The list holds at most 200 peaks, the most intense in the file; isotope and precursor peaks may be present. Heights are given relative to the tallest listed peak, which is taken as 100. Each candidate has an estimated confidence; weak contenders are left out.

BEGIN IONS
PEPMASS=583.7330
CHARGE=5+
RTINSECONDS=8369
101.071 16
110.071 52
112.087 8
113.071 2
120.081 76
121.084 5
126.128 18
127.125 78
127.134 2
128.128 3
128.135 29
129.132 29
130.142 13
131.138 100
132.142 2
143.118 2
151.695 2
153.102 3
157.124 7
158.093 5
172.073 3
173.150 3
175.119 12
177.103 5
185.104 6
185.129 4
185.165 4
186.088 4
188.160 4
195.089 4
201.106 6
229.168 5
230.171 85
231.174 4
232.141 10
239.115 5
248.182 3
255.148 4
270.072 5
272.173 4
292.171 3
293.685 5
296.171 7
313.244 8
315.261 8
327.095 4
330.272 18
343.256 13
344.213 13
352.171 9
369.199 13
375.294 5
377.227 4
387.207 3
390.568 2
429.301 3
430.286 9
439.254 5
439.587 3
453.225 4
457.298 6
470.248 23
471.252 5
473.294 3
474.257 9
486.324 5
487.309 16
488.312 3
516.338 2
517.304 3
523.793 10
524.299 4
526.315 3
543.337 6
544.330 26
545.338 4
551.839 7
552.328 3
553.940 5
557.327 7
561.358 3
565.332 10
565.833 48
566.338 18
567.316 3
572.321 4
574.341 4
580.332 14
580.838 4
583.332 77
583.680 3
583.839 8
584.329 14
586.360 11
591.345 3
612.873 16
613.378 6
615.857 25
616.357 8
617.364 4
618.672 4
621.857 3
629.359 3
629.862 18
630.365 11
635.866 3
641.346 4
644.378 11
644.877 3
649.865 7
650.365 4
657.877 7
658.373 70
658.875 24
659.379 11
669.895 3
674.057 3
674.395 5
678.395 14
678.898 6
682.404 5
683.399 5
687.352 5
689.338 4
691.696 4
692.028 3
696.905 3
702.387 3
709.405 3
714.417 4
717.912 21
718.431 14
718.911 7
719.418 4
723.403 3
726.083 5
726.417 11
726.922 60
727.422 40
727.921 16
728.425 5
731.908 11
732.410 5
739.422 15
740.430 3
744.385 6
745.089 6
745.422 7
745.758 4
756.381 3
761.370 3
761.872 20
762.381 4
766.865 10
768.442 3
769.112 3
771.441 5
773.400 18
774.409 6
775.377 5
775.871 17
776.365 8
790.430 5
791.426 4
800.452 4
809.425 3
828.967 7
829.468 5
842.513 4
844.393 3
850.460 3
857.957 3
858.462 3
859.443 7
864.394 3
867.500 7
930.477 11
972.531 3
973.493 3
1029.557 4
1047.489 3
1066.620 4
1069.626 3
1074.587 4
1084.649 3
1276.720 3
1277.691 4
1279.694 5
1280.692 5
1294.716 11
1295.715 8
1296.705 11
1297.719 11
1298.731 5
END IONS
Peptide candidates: {"[TMT6plex]-ISGGNDK[TMT6plex]QGFPMK[TMT6plex]QGVLTHGR": "99%"}
Modifications: a TMT 6/10/11-plex tag on the N-terminus, a TMT 6/10/11-plex tag on K7 and a TMT 6/10/11-plex tag on K13
Intensity explained: 65%
Bond coverage: 20 of 20
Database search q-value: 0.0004
From protein: Small ribosomal subunit protein eS6 (Rps6, P62754)
Peaks accounted for: 101.071 (Q immonium), 110.071 (H immonium), 112.087 (R-NH3 immonium), 120.081 (F immonium), 121.084 (F immonium iso1), 126.128 (reporter), 127.125 (reporter), 127.134 (reporter), 128.128 (reporter), 128.135 (reporter), 129.132 (reporter), 130.142 (reporter), 131.138 (reporter), 132.142 (reporter iso1), 158.093 (y1-NH3), 172.073 (int(GN)), 175.119 (y1), 185.104 (y3++), 186.088 (int(QG)), 195.089 (int(HG)), 230.171 (whole tag), 231.174 (whole tag iso1), 232.141 (y2), 239.115 (int(TH)), 292.171 (y5++), 315.261 (a1), 343.256 (b1), 352.171 (y3-NH3), 369.199 (y3), 430.286 (b2), 453.225 (y4-NH3), 470.248 (y4), 471.252 (y4 iso1), 473.294 (int(DK[TMT6plex])), 486.324 (int(K[TMT6plex]Q)), 487.309 (b3), 488.312 (b3 iso1), 516.338 (a4), 526.315 (b4-H2O), 544.330 (b4), 545.338 (b4 iso1), 565.833 (b7++), 566.338 (b7++ iso1), 580.332 (precursor-NH3^5), 586.360 (int(PMK[TMT6plex])), 612.873 (y9++), 613.378 (y9++ iso1), 617.364 (int(MK[TMT6plex]Q)), 629.862 (b8++), 630.365 (b8++ iso1), 641.346 (b5-NH3), 649.865 (b9-NH3++), 650.365 (b9-NH3++ iso1), 658.373 (b5), 659.379 (b5 iso1), 678.395 (y10++), 678.898 (y10++ iso1), 682.404 (y6), 683.399 (b13+++), 714.417 (int(PMK[TMT6plex]Q)), 717.912 (y11-H2O++), 726.083 (b14+++), 726.417 (b14+++ iso1), 726.922 (y11++), 727.422 (y11++ iso1), 727.921 (y11++ iso2), 728.425 (y11++ iso3), 731.908 (b10++), 732.410 (b10++ iso1), 739.422 (y7), 740.430 (y7 iso1), 745.089 (b15+++), 745.422 (b15+++ iso1), 745.758 (b15+++ iso2), 756.381 (b6-NH3), 771.441 (int(PMK[TMT6plex]QG)), 773.400 (b6), 774.409 (b6 iso1), 800.452 (y12++), 828.967 (y13++), 829.468 (y13++ iso1), 850.460 (y8-NH3), 1277.691 (y20-H2O++), 1297.719 (b9-H2O), 1298.731 (b9-H2O iso1)

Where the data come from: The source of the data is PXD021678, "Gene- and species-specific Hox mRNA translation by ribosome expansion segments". Sample source (organism): Mus musculus. Experimental condition: strain: C3H/10T1/2; material: cell lysate; extract: 4xS1m aptamer RNA pulldown, RNase A eluate. Cleavage enzyme: trypsin. Tandem mass spectra were obtained on LTQ Orbitrap Elite by means of HCD fragmentation.